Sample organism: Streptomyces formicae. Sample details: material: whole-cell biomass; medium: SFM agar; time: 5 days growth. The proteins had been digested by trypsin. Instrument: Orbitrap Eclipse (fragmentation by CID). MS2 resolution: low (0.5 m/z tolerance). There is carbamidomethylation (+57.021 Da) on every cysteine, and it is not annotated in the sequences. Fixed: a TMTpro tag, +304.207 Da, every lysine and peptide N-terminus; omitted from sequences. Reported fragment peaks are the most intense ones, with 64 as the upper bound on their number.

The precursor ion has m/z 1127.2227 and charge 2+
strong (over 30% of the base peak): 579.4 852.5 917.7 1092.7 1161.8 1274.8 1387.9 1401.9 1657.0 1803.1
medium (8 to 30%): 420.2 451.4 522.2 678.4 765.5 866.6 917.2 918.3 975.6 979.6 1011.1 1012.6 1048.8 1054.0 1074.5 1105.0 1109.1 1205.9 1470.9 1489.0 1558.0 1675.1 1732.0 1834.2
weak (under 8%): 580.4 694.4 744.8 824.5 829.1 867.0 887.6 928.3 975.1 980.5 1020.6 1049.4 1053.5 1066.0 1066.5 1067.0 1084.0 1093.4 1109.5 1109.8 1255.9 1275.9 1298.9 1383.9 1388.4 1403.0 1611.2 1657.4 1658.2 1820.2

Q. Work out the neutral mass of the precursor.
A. Applying (m/z − 1.00728) × 2 yields 2252.431 Da.

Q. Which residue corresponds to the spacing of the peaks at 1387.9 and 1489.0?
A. The two peaks differ by 101.1; this matches threonine (T), residue mass 101.0.

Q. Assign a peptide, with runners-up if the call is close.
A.
- DKPVILLTSVGAK | near certain, 99%

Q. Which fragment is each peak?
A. {"y1": 451.4, "y2": 522.2, "y3": 579.4, "y4": 678.4, "y5": 765.5, "y6": 866.6, "y7": 979.6, "y8": 1092.7, "y9": 1205.9, "y11": 1401.9, "y12": 1834.2, "y12++": 917.7, "b1": 420.2, "b2": 852.5, "b4": 1048.8, "b5": 1161.8, "b6": 1274.8, "b7": 1387.9, "b8": 1489.0, "b10": 1675.1, "b11": 1732.0, "b12": 1803.1, "y11-H2O": 1383.9, "b8-H2O": 1470.9, "b9-H2O": 1558.0, "b10-H2O": 1657.0, "a2": 824.5, "a4": 1020.6, "y3 iso1": 580.4, "y7 iso1": 980.5, "b6 iso1": 1275.9, "y11 iso1": 1403.0}